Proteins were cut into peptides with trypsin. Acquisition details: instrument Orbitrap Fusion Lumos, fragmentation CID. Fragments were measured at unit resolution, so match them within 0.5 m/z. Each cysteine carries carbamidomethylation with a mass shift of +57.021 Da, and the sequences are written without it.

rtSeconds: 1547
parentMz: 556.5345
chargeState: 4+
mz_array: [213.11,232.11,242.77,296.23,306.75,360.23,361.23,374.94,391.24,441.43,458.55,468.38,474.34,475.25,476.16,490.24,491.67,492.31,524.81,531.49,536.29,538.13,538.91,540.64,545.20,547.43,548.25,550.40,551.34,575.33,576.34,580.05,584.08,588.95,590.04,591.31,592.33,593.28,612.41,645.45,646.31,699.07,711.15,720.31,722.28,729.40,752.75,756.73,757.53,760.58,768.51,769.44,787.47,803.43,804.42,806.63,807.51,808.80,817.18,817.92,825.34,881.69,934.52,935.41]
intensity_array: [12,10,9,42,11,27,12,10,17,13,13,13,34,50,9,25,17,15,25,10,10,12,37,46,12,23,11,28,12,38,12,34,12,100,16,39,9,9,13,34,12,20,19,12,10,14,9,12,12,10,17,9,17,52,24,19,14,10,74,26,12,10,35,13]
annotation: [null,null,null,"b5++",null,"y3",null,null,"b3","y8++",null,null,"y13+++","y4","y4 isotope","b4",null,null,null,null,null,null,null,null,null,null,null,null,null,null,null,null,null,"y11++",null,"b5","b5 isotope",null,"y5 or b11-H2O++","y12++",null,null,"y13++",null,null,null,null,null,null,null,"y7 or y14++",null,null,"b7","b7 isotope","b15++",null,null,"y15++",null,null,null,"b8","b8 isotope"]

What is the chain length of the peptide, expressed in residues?
Its length is 20 residues.

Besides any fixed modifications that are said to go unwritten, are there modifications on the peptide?
Yes, this peptide carries oxidation on M3.

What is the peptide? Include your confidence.
RSM(+15.99)VTPDMIGHTIGVHDGRK
Match probability: 0.90
Alternatives: RSMVTPDM(+15.99)IGHTIGVHDGRK 0.05
Localization is not certain.

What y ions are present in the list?
y3, y4, y8, y11, y12, y13 and y15.

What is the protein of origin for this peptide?
Small ribosomal subunit protein uS19 (rpsS, U1GDL4), residues 37 to 56.

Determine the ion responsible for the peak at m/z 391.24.
The peak at m/z 391.24 is the ion b3, which here means the first 3 residues (RSM), charge 1+.

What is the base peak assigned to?
The annotation at m/z 588.95 is y11++, which stands for the last 11 residues (GHTIGVHDGRK), charge 2+.